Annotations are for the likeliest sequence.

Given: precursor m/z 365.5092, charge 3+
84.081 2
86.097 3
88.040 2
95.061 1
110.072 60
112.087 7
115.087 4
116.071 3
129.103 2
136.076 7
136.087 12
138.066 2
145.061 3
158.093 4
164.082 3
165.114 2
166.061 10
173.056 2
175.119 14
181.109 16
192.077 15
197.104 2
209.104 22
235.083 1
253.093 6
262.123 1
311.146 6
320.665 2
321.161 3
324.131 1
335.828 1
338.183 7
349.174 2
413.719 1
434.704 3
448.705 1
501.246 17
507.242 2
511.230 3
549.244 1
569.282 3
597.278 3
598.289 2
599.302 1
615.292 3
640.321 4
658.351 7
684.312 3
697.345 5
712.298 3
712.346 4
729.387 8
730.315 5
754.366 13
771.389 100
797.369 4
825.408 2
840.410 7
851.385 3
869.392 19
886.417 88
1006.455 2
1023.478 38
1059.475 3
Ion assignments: 88.040 imm(D) | 110.072 imm(H) | 112.087 imm(R-NH3) | 136.076 imm(Y) | 145.061 int. DG-CO | 158.093 y1-NH3 | 173.056 int. DG | 175.119 y1 | 181.109 a2 | 209.104 b2 | 253.093 int. HD | 320.665 y4-NH3(2+) | 324.131 b3 | 338.183 y2 | 349.174 y5-NH3(2+) | 434.704 y7-H2O(2+) | 501.246 y3 | 640.321 y4-NH3 | 697.345 y5-NH3 | 754.366 y6-NH3 | 771.389 y6 | 869.392 y7-NH3 | 886.417 y7 | 1006.455 y8-NH3 | 1023.478 y8
Leading candidate: AHDGGRYYR
Estimated probability: 99%
Modifications: none | Elemental formula: C47H67N17O14 | Error: +0.4 ppm | Bonds covered: 6 of 8 | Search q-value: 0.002 | Source protein: Collagen alpha-1(I) chain (COL1A1, P02452) | Location: 1209-1217 | Neutral mass: 1093.506 Da | Residues the ladder does not order: G4-R6

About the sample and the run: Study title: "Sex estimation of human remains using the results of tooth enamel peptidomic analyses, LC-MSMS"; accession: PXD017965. Species sampled: Homo sapiens. Experimental condition: material: tooth enamel (archaeological remains). Data were acquired on peptides that had not been treated with a protease. MS/MS acquired on Q Exactive.